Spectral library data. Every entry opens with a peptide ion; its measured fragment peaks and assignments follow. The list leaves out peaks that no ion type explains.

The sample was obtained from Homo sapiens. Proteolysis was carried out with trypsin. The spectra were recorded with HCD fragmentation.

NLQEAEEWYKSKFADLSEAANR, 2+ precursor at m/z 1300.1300
101.071 | 29 (imm. Q)
136.076 | 16 (imm. Y)
159.092 | 14 (imm. W)
175.119 | 39 (y1+)
200.139 | 46 (a2+)
201.087 | 14 (internal-EA)
228.135 | 26 (b2+)
258.109 | 31 (internal-QE)
329.146 | 16 (internal-QEA)
356.194 | 33 (b3+)
431.235 | 48 (y4+)
468.212 | 13 (b4-NH3+)
485.236 | 20 (b4+)
539.246 | 16 (b5-NH3+)
560.276 | 12 (y5+)
647.310 | 30 (y6+)
668.287 | 18 (b6-NH3+)
760.395 | 100 (y7+)
797.333 | 16 (b7-NH3+)
875.422 | 25 (y8+)
946.455 | 31 (y9+)
1093.531 | 51 (y10+)
1178.043 | 14 (y20-NH3++)
1221.622 | 27 (y11+)
1291.640 | 19 (y12-NH3+)
1308.653 | 67 (y12+)
1436.757 | 42 (y13+)
1599.819 | 29 (y14+)
1785.904 | 25 (y15+)
Est. probability: 0.99

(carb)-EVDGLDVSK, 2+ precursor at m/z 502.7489
102.055 | 51 (imm. E)
129.102 | 22 (y1-H2O+)
130.086 | 19 (y1-NH3+)
145.061 | 32 (a1+)
147.113 | 21 (y1+)
173.056 | 100 (b1+)
234.145 | 16 (y2+)
272.124 | 8 (b2+)
286.140 | 6 (internal-DGL)
333.214 | 9 (y3+)
401.166 | 7 (internal-DGLD)
448.240 | 16 (y4+)
618.346 | 30 (y6+)
733.373 | 52 (y7+)
832.441 | 40 (y8+)
Est. probability: 0.99